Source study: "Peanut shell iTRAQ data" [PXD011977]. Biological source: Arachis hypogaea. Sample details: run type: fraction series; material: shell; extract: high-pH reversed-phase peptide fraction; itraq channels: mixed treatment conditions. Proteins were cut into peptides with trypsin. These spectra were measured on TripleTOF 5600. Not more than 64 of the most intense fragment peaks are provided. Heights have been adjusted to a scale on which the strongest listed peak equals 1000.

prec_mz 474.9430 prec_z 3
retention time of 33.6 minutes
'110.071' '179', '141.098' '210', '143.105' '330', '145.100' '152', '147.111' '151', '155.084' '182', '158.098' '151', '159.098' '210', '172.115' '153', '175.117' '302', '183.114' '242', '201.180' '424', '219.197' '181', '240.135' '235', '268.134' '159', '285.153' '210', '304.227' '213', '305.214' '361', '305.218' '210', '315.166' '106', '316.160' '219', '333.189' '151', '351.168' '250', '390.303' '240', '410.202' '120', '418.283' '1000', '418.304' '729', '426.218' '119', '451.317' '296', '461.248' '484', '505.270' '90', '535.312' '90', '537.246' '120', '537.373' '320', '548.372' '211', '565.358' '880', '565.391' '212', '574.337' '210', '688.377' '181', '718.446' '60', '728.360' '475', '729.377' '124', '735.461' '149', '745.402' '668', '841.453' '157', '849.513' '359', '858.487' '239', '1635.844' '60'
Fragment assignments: y1 +R 175.117, y3 +AS 333.189, y4 +Q 461.248, y5 +L 574.337, y6 +N 688.377, y7 +G 745.402, y8 +L 858.487, b1 +[iTRAQ8plex]-L 418.304, b2 +F 565.358, b4 +LG 735.461, b5 +N 849.513, y3-NH3 316.160, y7-NH3 728.360, y8-NH3 841.453, a1 390.303, a2 537.373, whole tag 305.214
Rank 1: [iTRAQ8plex]-LFLGNLQASR
Confidence: 99%
Modifications: an iTRAQ 8-plex tag on the N-terminus
Formula: C57[13C]7H107N18[15N]O17
Monoisotopic mass: 1421.8298 Da
Bond coverage: 8 of 9
Measured neutral mass: 1421.807 Da
Order not fixed by the main ion series: A8-S9